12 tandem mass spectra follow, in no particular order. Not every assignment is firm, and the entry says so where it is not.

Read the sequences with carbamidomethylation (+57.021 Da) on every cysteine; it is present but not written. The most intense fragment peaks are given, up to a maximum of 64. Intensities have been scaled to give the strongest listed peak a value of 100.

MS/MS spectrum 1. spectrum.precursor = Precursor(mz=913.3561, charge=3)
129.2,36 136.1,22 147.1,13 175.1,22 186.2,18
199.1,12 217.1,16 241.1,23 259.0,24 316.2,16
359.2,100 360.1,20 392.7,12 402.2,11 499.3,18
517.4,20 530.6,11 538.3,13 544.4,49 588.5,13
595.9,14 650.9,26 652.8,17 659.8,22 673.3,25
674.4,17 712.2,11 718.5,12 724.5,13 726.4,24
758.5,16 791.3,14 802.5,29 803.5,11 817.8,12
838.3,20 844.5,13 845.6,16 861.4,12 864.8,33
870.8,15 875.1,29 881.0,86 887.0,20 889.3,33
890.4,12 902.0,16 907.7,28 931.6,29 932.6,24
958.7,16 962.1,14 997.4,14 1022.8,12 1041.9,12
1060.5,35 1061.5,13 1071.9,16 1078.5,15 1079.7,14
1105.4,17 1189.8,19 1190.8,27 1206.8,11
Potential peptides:
1. GRS(+79.97)TDEYSEADEEEEEEEGKPSR | 50%
2. GRST(+79.97)DEYSEADEEEEEEEGKPSR | 35%
3. GRSTDEYS(+79.97)EADEEEEEEEGKPSR | 10%
The peaks do not settle the modification site.
Neutral mass: 2737.046 Da
Fragment annotation for the leading candidate: immonium Y (136.1) | y1 (175.1) | a2 (186.2) | y3 (359.2) | y3 isotope (360.1) | b5-H3PO4 (499.3) | y5 (544.4) | y11 2+ (659.8) | y6 (673.3) | y12 2+ (724.5) | b6 or b13-H3PO4 2+ (726.4) | b7-H3PO4 or b14-H3PO4 2+ (791.3) | y7 (802.5) | y7 isotope (803.5) | y14 2+ (817.8) | parent-H3PO4 3+ (881.0) | b7 (889.3) | b7 isotope (890.4) | parent-H2O 3+ (907.7) | y8 (931.6) | y9 (1060.5) | y9 isotope (1061.5) | y18 2+ (1071.9) | b10-H3PO4 (1078.5) | b9 (1105.4) | b20 2+ (1190.8)

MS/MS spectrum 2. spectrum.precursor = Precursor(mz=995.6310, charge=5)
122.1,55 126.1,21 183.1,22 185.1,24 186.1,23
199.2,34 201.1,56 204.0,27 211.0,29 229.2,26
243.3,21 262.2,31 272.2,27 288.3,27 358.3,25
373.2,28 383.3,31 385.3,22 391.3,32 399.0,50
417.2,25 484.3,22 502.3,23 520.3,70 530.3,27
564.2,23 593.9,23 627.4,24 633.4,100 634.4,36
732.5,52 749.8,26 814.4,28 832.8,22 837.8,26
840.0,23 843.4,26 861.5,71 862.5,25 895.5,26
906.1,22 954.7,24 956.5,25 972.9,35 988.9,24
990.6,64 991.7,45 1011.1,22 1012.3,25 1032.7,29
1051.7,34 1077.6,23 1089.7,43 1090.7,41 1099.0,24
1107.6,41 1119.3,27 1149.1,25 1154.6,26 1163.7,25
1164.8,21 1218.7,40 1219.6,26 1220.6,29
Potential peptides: unidentified
Neutral mass: 4973.119 Da

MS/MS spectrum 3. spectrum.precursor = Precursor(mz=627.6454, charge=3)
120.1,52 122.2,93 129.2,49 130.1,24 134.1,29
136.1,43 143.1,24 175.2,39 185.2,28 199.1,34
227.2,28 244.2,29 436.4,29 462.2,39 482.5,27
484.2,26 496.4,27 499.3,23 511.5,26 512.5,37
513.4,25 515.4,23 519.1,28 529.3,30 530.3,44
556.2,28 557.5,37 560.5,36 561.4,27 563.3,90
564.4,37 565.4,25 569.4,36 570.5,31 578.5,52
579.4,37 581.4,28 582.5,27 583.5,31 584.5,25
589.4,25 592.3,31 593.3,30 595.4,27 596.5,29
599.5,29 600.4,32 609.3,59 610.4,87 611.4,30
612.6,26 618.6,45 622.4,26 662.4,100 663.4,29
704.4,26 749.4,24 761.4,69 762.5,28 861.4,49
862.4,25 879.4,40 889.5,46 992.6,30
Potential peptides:
1. NRPSSGS(+79.97)LIQVVTTEGR | 35%
2. NRPSS(+79.97)GSLIQVVTTEGR | 30%
3. NRPS(+79.97)SGSLIQVVTTEGR | 30%
The peaks do not settle the modification site.
Neutral mass: 1879.914 Da
Fragment annotation for the leading candidate: b2 2+ (136.1) | y1 (175.2) | y8-H2O 2+ (436.4) | y4 (462.2) | y5 (563.3) | y5 isotope (564.4) | b6-H2O (581.4) | parent-H3PO4 3+ (595.4) | b11 2+ (610.4) | y6 (662.4) | y6 isotope (663.4) | y7 (761.4) | y7 isotope (762.5) | b8 (879.4) | y8 (889.5) | b9 (992.6)

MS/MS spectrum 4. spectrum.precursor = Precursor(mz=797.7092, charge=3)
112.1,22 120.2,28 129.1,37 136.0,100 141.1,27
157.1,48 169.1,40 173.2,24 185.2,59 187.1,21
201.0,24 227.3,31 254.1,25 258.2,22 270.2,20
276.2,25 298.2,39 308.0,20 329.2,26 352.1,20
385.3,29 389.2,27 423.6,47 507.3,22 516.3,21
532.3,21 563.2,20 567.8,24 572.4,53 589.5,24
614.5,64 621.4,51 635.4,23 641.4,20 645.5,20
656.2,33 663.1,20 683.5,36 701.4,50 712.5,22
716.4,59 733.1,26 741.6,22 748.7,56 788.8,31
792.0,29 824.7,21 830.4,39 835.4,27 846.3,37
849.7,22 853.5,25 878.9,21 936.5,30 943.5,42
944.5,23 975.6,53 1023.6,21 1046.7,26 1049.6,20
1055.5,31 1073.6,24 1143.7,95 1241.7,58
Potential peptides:
1. AILGSYDSELTPAEYS(+79.97)PQLTR | 95%
Mods: phosphorylation on S16
Cleavages seen: 9 of 20
Neutral mass: 2390.106 Da
Fragment annotation: immonium Y (136.0) | a2 or y1-H2O (157.1) | b2 (185.2) | y2-H2O (258.2) | a3 (270.2) | y2 (276.2) | b3 (298.2) | y5 2+ (308.0) | y3 (389.2) | b10-H2O 2+ (516.3) | y10-H3PO4 2+ (572.4) | y5 (614.5) | y10 2+ (621.4) | y6-H3PO4 (683.5) | parent-H2O 3+ (792.0) | b9 (936.5) | y16 2+ (975.6) | b10 or b19-H2O 2+ (1049.6) | y8 (1073.6) | y10 (1241.7)

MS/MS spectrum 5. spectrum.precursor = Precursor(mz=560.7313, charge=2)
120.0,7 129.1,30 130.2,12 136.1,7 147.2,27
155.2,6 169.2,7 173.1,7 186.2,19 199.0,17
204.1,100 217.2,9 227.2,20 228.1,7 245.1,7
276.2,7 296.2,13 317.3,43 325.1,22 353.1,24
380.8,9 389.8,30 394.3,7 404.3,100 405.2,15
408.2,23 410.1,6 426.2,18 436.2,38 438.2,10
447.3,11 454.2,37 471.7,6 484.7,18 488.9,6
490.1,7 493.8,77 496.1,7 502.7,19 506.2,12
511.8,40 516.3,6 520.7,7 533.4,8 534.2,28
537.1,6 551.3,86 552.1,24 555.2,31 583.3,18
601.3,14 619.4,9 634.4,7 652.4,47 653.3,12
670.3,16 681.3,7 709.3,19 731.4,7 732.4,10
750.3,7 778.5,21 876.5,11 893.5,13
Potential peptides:
1. EDS(+79.97)GTFSLGK | 98%
Mods: phosphorylation on S3
Cleavages seen: 9 of 9
Neutral mass: 1119.448 Da
Fragment annotation: immonium F (120.0) | y1-H2O (129.1) | y1 (147.2) | y2-H2O (186.2) | y2 (204.1) | a2 (217.2) | b2-H2O (227.2) | b2 (245.1) | y5 2+ (276.2) | y3 (317.3) | y8-H3PO4 2+ (389.8) | y4 (404.3) | y4 isotope (405.2) | y9-H3PO4 2+ (447.3) | y9 2+ (496.1) | parent-H3PO4 2+ (511.8) | y5-H2O (533.4) | y5 (551.3) | y6-H2O (634.4) | y6 (652.4) | y6 isotope (653.3) | y7 (709.3) | y8-H3PO4 (778.5) | y8 or b9-H3PO4 (876.5) | y9-H3PO4 (893.5)

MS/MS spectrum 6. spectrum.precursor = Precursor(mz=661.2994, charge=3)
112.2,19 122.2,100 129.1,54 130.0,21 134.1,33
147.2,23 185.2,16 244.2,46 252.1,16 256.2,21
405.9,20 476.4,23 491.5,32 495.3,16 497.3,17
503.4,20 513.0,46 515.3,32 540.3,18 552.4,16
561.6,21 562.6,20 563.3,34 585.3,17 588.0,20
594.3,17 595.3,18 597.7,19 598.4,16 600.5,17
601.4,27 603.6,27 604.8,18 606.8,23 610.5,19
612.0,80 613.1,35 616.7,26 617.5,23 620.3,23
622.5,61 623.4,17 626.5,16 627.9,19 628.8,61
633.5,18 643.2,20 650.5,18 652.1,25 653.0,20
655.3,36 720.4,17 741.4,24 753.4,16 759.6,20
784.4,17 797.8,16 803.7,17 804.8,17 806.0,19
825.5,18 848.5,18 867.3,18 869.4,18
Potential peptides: none found
Neutral mass: 1980.876 Da

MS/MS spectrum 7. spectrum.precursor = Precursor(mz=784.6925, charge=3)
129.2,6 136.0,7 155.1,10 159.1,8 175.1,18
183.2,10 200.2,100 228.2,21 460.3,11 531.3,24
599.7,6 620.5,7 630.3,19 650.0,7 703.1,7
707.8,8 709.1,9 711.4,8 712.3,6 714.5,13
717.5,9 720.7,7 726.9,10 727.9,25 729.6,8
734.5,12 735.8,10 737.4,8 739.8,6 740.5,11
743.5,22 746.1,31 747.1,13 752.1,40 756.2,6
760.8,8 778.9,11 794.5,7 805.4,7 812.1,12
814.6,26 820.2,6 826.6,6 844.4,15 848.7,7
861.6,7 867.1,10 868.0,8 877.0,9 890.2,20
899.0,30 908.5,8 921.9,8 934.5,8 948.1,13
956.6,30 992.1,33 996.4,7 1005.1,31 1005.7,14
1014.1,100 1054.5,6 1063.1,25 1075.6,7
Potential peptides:
1. NIDDGTS(+79.97)DRPYSHALVAGIDR | 65%
2. NIDDGT(+79.97)SDRPYSHALVAGIDR | 20%
3. NIDDGTSDRPYS(+79.97)HALVAGIDR | 15%
The peaks do not settle the modification site.
Neutral mass: 2351.056 Da
Fragment annotation for the leading candidate: immonium Y (136.0) | y1 (175.1) | a2 (200.2) | b2 (228.2) | y4 (460.3) | y5 (531.3) | y6 (630.3) | y12 2+ (650.0) | y19 3+ (709.1) | b20 3+ (726.9) | y13 2+ (727.9) | y7 (743.5) | parent-H3PO4 3+ (752.1) | b13-H2O 2+ (760.8) | parent-H2O 3+ (778.9) | b14 2+ (805.4) | y8 (814.6) | y15-H3PO4 2+ (820.2) | y17-H3PO4 2+ (899.0) | y9-NH3 (934.5) | y17 2+ (948.1) | y18-H3PO4 2+ (956.6) | y18-H2O 2+ (996.4) | y18 2+ (1005.7) | y19-H3PO4 2+ (1014.1) | y19 2+ (1063.1)

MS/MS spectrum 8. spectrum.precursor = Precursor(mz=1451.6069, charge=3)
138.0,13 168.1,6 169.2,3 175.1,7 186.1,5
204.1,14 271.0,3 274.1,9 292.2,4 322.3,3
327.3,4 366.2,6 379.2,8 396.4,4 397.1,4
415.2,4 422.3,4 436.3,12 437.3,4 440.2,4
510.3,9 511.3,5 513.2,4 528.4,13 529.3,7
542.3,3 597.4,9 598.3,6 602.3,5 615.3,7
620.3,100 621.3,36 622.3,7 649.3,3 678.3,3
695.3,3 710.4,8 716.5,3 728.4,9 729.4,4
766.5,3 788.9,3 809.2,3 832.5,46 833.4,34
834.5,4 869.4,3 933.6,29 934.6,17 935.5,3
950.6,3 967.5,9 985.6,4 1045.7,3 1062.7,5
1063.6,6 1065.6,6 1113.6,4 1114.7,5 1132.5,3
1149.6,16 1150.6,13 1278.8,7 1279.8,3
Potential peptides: no peptide assigned
Neutral mass: 4351.799 Da

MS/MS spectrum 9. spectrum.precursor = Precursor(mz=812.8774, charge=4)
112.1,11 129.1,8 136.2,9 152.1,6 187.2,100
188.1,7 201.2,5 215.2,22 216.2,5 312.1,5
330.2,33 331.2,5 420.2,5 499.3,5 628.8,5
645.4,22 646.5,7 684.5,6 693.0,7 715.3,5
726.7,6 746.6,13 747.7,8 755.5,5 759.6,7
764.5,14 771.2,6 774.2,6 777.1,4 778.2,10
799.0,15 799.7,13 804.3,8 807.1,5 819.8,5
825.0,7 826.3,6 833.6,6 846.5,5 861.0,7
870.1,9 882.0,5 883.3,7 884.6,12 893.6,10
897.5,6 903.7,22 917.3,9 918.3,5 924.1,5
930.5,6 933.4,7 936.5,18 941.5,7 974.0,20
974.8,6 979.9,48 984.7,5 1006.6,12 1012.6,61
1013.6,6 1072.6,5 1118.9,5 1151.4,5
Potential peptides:
1. TIDLGAAAHYTGDKAS(+79.97)PDQNASTHTPQSSVK | 90%
2. TIDLGAAAHYT(+79.97)GDKASPDQNASTHTPQSSVK | 5%
The peaks do not settle the modification site.
Mods: phosphorylation on S16
Cleavages seen: 11 of 30
Neutral mass: 3247.480 Da
Fragment annotation for the leading candidate: y1-H2O (129.1) | immonium Y (136.2) | a2 (187.2) | b2 (215.2) | b3 (330.2) | y4 (420.2) | y6 (645.4) | y6 isotope (646.5) | y7 (746.6) | y7 isotope (747.7) | b16-H3PO4 2+ (778.2) | y15 2+ (799.0) | b17-H3PO4 2+ (826.3) | y24 3+ (870.1) | y25 3+ (893.6) | y27-H3PO4 3+ (903.7) | y26 3+ (917.3) | y27 3+ (936.5) | y28 3+ (974.0) | y29-H3PO4 3+ (979.9) | y9 (984.7) | y29 3+ (1012.6)

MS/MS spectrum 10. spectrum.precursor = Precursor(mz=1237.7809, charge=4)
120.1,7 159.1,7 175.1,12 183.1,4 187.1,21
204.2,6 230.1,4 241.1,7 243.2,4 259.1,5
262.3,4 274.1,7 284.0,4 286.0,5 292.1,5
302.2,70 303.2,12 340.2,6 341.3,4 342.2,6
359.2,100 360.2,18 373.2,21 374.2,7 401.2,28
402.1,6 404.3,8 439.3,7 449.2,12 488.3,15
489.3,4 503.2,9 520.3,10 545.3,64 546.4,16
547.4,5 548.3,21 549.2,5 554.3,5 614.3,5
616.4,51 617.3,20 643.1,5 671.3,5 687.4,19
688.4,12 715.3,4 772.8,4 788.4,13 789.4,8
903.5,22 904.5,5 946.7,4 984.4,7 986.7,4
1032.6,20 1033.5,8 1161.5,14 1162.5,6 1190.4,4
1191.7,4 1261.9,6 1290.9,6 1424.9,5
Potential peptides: unidentified
Neutral mass: 4947.094 Da

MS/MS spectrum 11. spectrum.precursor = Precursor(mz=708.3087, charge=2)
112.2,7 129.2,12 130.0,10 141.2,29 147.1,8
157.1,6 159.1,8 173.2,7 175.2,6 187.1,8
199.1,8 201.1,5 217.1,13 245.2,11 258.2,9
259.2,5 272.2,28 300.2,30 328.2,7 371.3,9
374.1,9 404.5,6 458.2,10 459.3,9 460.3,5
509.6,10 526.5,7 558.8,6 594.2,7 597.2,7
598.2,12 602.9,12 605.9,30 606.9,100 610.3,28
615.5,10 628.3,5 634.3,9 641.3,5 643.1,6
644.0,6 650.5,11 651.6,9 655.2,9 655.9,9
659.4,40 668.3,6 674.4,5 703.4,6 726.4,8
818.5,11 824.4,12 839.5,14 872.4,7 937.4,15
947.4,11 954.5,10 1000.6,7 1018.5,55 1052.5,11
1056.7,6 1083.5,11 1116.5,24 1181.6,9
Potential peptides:
1. LWAEDS(+79.97)TEKEK | 95%
2. LWAEDST(+79.97)EKEK | 5%
The peaks do not settle the modification site.
Mods: phosphorylation on S6
Cleavages seen: 5 of 10
Neutral mass: 1414.603 Da
Fragment annotation for the leading candidate: y1-H2O (129.2) | y1 (147.1) | immonium W (159.1) | y2-H2O (258.2) | a2 (272.2) | b2 (300.2) | b3 (371.3) | y3 (404.5) | y9 2+ (558.8) | b5-H2O (597.2) | y10-H3PO4 2+ (602.9) | y5 (634.3) | parent-H3PO4 2+ (659.4) | y6-H3PO4 (703.4) | y7-H3PO4 (818.5) | y8-H3PO4 (947.4) | y9-H3PO4 (1018.5) | y9 (1116.5)

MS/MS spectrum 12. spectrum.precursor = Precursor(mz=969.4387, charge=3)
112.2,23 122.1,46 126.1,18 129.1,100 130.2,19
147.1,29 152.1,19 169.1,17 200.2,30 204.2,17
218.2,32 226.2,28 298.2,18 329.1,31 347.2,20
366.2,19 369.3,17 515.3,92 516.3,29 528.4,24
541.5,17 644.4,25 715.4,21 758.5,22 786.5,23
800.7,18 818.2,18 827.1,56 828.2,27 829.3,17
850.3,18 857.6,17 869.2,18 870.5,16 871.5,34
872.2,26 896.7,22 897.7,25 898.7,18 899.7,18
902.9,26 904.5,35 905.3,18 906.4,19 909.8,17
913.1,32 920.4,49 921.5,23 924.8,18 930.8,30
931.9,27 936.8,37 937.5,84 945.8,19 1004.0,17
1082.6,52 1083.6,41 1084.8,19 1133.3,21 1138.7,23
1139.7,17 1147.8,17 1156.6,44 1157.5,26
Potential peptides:
1. KAEGAATEEEGT(+79.97)PKESEPQAAAEPAEAK | 65%
2. KAEGAATEEEGTPKES(+79.97)EPQAAAEPAEAK | 30%
The peaks do not settle the modification site.
Neutral mass: 2905.294 Da
Fragment annotation for the leading candidate: y1-H2O (129.1) | y1 (147.1) | b2 (200.2) | y2 (218.2) | b3 (329.1) | y3 (347.2) | y5 (515.3) | y5 isotope (516.3) | b6 or b11-H2O 2+ (528.4) | y6 (644.4) | y7 (715.4) | b8 (758.5) | y8 (786.5) | y16 2+ (827.1) | b17 2+ (913.1) | parent-H3PO4 3+ (936.8) | y18 2+ (945.8) | y11 (1082.6) | y11 isotope (1083.6) | b23-H3PO4 2+ (1147.8) | b12-H3PO4 (1156.6) | b12-H3PO4 isotope (1157.5)

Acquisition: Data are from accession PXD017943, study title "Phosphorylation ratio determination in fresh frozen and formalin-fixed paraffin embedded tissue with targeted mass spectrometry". Organism of origin: Homo sapiens. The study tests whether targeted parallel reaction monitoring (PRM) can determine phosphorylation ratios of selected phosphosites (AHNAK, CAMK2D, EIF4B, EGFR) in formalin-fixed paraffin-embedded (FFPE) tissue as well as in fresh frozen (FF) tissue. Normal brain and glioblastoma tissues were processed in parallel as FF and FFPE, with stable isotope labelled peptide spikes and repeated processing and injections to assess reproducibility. Instrument used: Orbitrap Fusion Lumos. Fragment m/z values are accurate only to about 0.5.